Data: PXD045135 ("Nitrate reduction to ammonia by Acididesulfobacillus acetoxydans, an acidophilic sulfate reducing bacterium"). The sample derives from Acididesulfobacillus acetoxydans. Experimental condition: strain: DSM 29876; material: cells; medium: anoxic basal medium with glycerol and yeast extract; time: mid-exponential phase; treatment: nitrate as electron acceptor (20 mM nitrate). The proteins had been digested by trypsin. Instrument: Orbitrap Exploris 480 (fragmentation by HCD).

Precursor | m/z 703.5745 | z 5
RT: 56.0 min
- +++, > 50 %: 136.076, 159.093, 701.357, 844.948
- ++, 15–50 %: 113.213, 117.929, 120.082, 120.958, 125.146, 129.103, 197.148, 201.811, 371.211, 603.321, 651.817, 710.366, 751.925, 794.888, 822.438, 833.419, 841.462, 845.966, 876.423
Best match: IAWEEAEHASKFAELLGEVVVADTKKNLEMR
Certainty: 60%
Precursor neutral mass: 3512.836 Da
Interpreted peaks: 120.082 immonium F, 159.093 immonium W, 371.211 b3, 603.321 y10²⁺, 751.925 y13²⁺, 844.948 y15²⁺